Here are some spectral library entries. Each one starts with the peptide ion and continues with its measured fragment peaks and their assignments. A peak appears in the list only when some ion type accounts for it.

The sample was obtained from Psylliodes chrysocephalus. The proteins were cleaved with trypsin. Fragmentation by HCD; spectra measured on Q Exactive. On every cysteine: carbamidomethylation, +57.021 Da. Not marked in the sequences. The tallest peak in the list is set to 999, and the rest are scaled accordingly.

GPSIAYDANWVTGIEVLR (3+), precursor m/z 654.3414
136.076 64 imm Y
143.118 31 GI-CO internal
155.081 45 b(2)+
159.077 27 TG internal
159.092 555 imm W
171.113 25 GI internal
173.129 38 SI-CO internal
175.119 91 y(1)+
201.123 40 SI internal
215.139 23 IE-CO internal
224.103 41 b(3)-H2O+
242.113 74 b(3)+
243.134 21 IE internal
272.162 28 SIA internal
288.204 37 y(2)+
327.203 61 a(4)+
337.187 65 b(4)-H2O+
350.134 34 AYD internal
355.197 26 b(4)+
387.271 92 y(3)+
394.238 24 y(7)++
398.239 28 a(5)+
408.224 54 b(5)-H2O+
426.233 25 b(5)+
516.314 217 y(4)+
571.283 30 b(6)-H2O+
589.302 34 b(6)+
629.398 82 y(5)+
686.421 380 y(6)+
787.467 999 y(7)+
868.520 32 y(8)-H2O+
871.394 46 b(9)-H2O+
872.383 52 b(9)-NH3+
886.535 196 y(8)+
889.402 94 b(9)+
1058.462 61 b(10)-NH3+
1072.619 30 y(9)+
1075.485 47 b(10)+
ID confidence: 0.99

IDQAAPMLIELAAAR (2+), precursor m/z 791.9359
157.134 46 LA-CO internal
175.121 41 y(1)+
185.129 46 LA internal
200.103 78 QA internal
201.124 37 a(2)+
229.118 75 b(2)+
244.093 100 DQ internal
256.165 36 LAA internal
271.142 59 QAA internal
315.130 166 DQA internal
317.191 29 y(3)+
342.182 25 PML internal
357.177 146 b(3)+
386.167 200 DQAA internal
400.221 26 a(4)+
428.214 97 b(4)+
471.256 27 a(5)+
481.240 41 b(5)-H2O+
499.251 82 b(5)+
501.316 41 y(5)+
542.812 40 y(10)++
630.356 59 y(6)+
668.873 30 y(13)-H2O++
743.443 72 y(7)+
856.526 52 y(8)+
987.567 30 y(9)+
1084.618 999 y(10)+
1155.656 182 y(11)+
1226.694 118 y(12)+
ID confidence: 0.99